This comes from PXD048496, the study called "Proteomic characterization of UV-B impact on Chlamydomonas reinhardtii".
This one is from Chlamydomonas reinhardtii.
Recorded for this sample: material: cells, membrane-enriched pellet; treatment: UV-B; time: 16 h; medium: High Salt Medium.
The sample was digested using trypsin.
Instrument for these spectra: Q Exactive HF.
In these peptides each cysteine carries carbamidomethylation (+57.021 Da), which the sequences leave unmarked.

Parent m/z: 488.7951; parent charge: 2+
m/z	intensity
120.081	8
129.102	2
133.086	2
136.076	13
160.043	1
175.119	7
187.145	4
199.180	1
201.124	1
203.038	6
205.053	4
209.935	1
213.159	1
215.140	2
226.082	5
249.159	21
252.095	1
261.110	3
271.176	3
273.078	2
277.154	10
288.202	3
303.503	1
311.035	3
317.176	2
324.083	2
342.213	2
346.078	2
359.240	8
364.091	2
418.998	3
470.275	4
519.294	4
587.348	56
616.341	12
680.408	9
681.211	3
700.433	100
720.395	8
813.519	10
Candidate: YLIVEALR [very strong, 99%]
PTMs: none; Molecular formula: C46H77N11O12; Precursor mass error: +0.3 ppm; Bond coverage: 6 of 7; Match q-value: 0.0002; Residues whose order the peaks leave open: V4-E5
Fragment matches: [(175.119, "y(1)"), (288.202, "y(2)"), (359.240, "y(3)"), (587.348, "y(5)"), (700.433, "y(6)"), (813.519, "y(7)"), (277.154, "b(2)"), (271.176, "y(2)-NH3"), (342.213, "y(3)-NH3"), (470.275, "y(4)-H2O"), (249.159, "a(2)"), (213.159, "int IV"), (136.076, "imm Y")]